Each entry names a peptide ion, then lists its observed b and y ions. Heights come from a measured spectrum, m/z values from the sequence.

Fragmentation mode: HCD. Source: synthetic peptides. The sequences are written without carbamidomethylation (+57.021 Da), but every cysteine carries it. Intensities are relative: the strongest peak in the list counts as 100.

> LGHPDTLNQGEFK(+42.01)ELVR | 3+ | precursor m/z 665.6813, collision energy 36
175.119 43 y1
274.187 19 y2
308.172 45 b3
343.713 5 y5(2+)
387.271 29 y3
417.248 10 y6(2+)
424.717 9 b8(2+)
488.746 4 b9(2+)
516.314 63 y4
520.251 10 b5
621.299 28 b6
686.420 60 y5
734.383 26 b7
833.488 100 y6
848.426 22 b8
962.531 32 y7
976.485 5 b9
1019.552 71 y8
1033.506 5 b10
1147.611 7 y9
1162.549 7 b11
1309.617 2 b12

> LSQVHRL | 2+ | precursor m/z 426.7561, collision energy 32
132.102 23 y1
201.123 15 b2
262.669 3 y4(2+)
288.203 28 y2
326.698 3 y5(2+)
329.182 4 b3
361.209 19 b6(2+)
370.214 57 y6(2+)
425.262 90 y3
524.330 98 y4
652.389 62 y5
721.410 21 b6
739.421 100 y6

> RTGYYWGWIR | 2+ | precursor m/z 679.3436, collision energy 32
175.119 100 y1
258.156 3 b2
288.203 7 y2
315.178 2 b3
414.195 2 b6(2+)
442.706 2 b7(2+)
474.282 3 y3
478.241 6 b4
522.259 2 y7(2+)
531.304 8 y4
535.746 5 b8(2+)
592.288 2 b9(2+)
641.304 13 b5
717.383 12 y5
827.383 16 b6
880.446 12 y6
884.405 48 b7
1043.510 13 y7
1070.484 48 b8
1100.531 28 y8
1183.568 31 b9
1201.579 41 y9

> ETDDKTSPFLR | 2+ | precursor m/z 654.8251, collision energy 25
175.119 22 y1
231.098 7 b2
346.124 4 b3
424.753 22 y7(2+)
461.151 15 b4
482.267 48 y8(2+)
532.324 37 y4
539.780 41 y9(2+)
589.246 11 b5
590.304 52 y10(2+)
619.356 52 y5
690.294 19 b6
720.404 100 y6
777.326 7 b7
848.499 26 y7
963.526 15 y8
1078.553 11 y9
1134.531 4 b10

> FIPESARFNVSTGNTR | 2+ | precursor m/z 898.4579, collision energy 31
175.119 75 y1
635.311 25 y6
655.334 75 y12(2+)
768.382 100 y14(2+)
848.422 25 y8
995.490 50 y9

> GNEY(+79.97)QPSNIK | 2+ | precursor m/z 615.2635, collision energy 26
147.113 8 y1
172.072 18 b2
260.197 8 y2
301.114 15 b3
374.240 6 y3
461.272 5 y4
529.731 16 y8(2+)
544.144 15 b4
558.325 100 y5
586.753 6 y9(2+)
672.203 13 b5
686.383 21 y6
929.413 36 y7
970.330 1 b8
1058.455 14 y8
1083.414 2 b9

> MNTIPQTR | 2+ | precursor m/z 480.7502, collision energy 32
175.119 4 y1
246.091 19 b2
251.143 5 y4(2+)
276.167 2 y2
347.138 17 b3
404.225 2 y3
501.278 100 y4
614.362 12 y5
715.410 26 y6
829.453 14 y7